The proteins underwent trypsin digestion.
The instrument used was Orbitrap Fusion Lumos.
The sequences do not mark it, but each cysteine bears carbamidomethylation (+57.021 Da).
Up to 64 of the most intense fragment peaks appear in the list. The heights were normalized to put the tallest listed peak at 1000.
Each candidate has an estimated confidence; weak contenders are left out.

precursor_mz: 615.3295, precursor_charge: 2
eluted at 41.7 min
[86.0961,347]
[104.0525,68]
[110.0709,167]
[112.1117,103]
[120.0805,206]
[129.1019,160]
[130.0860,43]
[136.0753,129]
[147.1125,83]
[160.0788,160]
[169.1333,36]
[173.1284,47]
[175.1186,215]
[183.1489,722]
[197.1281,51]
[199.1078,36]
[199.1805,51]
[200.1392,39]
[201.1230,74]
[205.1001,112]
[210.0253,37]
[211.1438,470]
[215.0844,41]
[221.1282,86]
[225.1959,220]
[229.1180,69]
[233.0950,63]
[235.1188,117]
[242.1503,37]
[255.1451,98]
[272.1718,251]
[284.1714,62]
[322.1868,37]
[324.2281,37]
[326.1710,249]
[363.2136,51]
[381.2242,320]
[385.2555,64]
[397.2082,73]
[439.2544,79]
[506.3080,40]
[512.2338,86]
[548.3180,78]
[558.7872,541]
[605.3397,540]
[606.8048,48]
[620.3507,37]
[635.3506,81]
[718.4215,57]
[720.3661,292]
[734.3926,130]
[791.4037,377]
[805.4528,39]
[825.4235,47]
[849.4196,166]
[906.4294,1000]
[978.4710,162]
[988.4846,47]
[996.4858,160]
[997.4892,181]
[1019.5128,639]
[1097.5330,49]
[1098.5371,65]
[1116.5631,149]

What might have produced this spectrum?
LPLDADGYIPR
Match confidence: almost certain

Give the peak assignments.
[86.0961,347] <imm(L/I)>
[104.0525,68] <?>
[110.0709,167] <?>
[112.1117,103] <?>
[120.0805,206] <?>
[129.1019,160] <?>
[130.0860,43] <?>
[136.0753,129] <imm(Y)>
[147.1125,83] <?>
[160.0788,160] <?>
[169.1333,36] <?>
[173.1284,47] <?>
[175.1186,215] <y1>
[183.1489,722] <a2>
[197.1281,51] <?>
[199.1078,36] <?>
[199.1805,51] <?>
[200.1392,39] <?>
[201.1230,74] <LD-CO internal>
[205.1001,112] <?>
[210.0253,37] <?>
[211.1438,470] <b2>
[215.0844,41] <?>
[221.1282,86] <?>
[225.1959,220] <?>
[229.1180,69] <LD internal>
[233.0950,63] <?>
[235.1188,117] <?>
[242.1503,37] <?>
[255.1451,98] <y2-NH3>
[272.1718,251] <y2>
[284.1714,62] <?>
[322.1868,37] <?>
[324.2281,37] <b3>
[326.1710,249] <PLD internal>
[363.2136,51] <?>
[381.2242,320] <?>
[385.2555,64] <y3>
[397.2082,73] <PLDA internal>
[439.2544,79] <b4>
[506.3080,40] <?>
[512.2338,86] <PLDAD internal>
[548.3180,78] <y4>
[558.7872,541] <y10++>
[605.3397,540] <y5>
[606.8048,48] <?>
[620.3507,37] <?>
[635.3506,81] <?>
[718.4215,57] <?>
[720.3661,292] <y6>
[734.3926,130] <?>
[791.4037,377] <y7>
[805.4528,39] <?>
[825.4235,47] <?>
[849.4196,166] <?>
[906.4294,1000] <y8>
[978.4710,162] <?>
[988.4846,47] <?>
[996.4858,160] <?>
[997.4892,181] <?>
[1019.5128,639] <y9>
[1097.5330,49] <?>
[1098.5371,65] <?>
[1116.5631,149] <y10>

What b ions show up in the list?
b2, b3 and b4.